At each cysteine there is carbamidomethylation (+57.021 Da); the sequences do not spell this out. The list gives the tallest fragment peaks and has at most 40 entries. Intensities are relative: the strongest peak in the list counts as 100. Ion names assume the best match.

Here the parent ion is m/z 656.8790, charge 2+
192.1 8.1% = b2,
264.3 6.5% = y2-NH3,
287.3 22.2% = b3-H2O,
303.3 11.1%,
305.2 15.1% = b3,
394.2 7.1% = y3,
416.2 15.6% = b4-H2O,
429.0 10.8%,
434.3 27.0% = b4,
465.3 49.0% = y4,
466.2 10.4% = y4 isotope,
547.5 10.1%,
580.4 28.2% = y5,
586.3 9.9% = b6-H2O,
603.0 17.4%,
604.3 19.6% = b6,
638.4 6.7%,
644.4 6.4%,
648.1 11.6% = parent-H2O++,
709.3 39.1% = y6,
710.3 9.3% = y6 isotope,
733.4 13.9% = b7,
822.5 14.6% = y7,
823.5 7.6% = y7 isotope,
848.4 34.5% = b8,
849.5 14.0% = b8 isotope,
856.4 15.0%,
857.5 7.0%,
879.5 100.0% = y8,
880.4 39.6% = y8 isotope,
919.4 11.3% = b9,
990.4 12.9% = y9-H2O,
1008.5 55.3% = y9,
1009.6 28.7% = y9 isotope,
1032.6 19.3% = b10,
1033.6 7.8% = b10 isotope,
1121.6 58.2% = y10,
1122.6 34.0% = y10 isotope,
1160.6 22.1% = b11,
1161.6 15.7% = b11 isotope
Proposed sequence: GK(+6)LEGLEDALQK(+6), firm, 99%
Explained intensity: 90%; Measured neutral mass: 1311.743 Da; Order not fixed by the main ion series: G1-K2

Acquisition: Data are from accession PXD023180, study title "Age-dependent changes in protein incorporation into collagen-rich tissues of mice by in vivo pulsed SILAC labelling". The analysed material came from Mus musculus. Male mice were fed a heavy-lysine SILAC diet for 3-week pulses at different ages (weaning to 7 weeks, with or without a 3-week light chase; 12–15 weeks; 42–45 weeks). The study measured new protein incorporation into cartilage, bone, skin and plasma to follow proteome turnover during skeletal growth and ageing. Sample conditions: treatment: pulsed SILAC heavy lysine diet. Digestion of the proteins employed trypsin. The experiment used CID for fragmentation. Fragment tolerance: 0.5 m/z.